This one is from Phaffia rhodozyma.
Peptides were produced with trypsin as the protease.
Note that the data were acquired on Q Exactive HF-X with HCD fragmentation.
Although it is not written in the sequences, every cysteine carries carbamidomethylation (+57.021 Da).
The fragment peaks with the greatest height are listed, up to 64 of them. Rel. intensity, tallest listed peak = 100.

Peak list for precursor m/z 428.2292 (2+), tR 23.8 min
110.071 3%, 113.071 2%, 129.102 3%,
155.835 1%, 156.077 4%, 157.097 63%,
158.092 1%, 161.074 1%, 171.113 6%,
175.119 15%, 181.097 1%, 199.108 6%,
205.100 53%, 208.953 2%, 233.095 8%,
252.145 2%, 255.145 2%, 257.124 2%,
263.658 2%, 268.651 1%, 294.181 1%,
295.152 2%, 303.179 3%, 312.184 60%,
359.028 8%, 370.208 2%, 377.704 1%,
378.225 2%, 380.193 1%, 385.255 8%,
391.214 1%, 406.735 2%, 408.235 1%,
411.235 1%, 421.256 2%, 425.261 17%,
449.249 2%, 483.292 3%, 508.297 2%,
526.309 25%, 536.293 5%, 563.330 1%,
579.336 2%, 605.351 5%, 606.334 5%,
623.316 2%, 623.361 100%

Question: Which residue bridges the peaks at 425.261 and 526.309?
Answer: The step is 101.048; threonine (T) has residue mass 101.048 and matches it.

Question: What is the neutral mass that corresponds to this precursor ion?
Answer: 854.444 Da, where the mass equals 2 times (m/z − 1.00728).

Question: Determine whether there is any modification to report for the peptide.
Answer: Negative.

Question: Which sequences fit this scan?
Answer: TMPTLHR
Match probability: 95%

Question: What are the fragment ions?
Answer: H immonium = 110.071, y1-NH3 = 158.092, int PT-CO = 171.113, y1 = 175.119, int PT-H2O = 181.097, int PT = 199.108, a2 = 205.100, b2 = 233.095, y4-NH3^2 = 255.145, y4^2 = 263.658, y2-NH3 = 295.152, y5-H2O^2 = 303.179, y5^2 = 312.184, y6^2 = 377.704, y3-NH3 = 408.235, y3 = 425.261, int PTLH = 449.249, y4-H2O = 508.297, y4 = 526.309, y5-H2O = 605.351, y5-NH3 = 606.334, y5 = 623.361

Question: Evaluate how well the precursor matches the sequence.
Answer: From the calculated m/z, 428.2289, an error of +0.7 ppm follows.

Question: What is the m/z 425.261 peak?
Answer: The peak at m/z 425.261 is assigned to y3, which represents the last 3 residues (LHR), charge 1+.